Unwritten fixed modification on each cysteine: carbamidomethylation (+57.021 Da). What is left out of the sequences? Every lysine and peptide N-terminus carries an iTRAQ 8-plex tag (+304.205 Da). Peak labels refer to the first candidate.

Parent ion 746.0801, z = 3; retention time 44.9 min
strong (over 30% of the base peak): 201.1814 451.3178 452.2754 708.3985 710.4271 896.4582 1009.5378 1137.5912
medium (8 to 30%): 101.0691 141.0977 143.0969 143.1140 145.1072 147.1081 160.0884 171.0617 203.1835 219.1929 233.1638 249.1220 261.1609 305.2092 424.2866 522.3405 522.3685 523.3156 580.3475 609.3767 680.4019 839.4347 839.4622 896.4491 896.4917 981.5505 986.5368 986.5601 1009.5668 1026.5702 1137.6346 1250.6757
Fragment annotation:
451.3178 y1
609.3767 y3
710.4271 y4
839.4622 y5
986.5368 y6
452.2754 b1
523.3156 b2
580.3475 b3
708.3985 b4
839.4347 b5
896.4582 b6
1009.5378 b7
1137.5912 b8
1250.6757 b9
424.2866 a1
680.4019 a4
101.0691 imm(Q)
305.2092 cleaved tag
Interpretation: FAGQMGIQLFETSAK [0.99]
Precursor error: +0.1 ppm | Explained intensity: 66% | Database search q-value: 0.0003 | Source protein: Ras-related protein Rab-35 (Rab35, Q6PHN9) | Protein positions: 138-152 | Stretches of unproven order: S13-A14

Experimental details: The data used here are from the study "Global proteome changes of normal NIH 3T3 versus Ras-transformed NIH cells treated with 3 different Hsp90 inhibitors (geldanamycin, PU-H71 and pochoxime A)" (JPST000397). organism=Mus musculus. Sample details: material: cultured fibroblast cells; time: 24 h treatment; medium: DMEM with 10% fetal bovine serum; mixed in run: normal NIH-3T3 and Ras-transformed NIH-3T3 cells treated with vehicle (DMSO), geldanamycin, PU-H71 or pochoxime A. The peptides result from digestion with trypsin. For these measurements the instrument was TripleTOF 5600.